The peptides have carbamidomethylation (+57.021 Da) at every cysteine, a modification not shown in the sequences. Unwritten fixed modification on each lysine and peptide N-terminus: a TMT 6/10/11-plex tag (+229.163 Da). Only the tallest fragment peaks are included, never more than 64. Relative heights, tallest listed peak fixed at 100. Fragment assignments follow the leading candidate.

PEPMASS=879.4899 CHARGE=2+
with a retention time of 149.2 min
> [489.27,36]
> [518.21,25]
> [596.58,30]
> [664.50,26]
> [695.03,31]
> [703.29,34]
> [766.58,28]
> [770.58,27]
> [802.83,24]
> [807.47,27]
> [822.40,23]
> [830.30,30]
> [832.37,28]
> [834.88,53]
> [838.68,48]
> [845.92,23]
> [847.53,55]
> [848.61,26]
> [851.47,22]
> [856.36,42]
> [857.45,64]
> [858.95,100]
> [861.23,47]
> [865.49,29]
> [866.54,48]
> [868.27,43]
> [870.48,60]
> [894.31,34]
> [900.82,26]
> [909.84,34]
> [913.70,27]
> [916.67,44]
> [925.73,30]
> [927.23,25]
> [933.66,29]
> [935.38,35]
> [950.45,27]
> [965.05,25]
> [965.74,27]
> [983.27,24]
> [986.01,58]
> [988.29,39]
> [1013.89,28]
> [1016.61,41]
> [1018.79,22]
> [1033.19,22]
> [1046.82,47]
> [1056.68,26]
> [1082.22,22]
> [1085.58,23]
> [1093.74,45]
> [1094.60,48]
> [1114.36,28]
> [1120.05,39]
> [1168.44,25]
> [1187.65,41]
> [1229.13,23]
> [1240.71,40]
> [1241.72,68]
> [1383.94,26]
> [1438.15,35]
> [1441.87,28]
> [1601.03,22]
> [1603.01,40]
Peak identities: -
Proposed sequence: unknown

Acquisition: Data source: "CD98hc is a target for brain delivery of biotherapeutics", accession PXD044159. Source organism: Homo sapiens. Digestion was done with trypsin. The mass spectrometer used was Orbitrap Fusion, with CID as the fragmentation method. Low-resolution MS/MS; allow 0.5 m/z on fragment masses.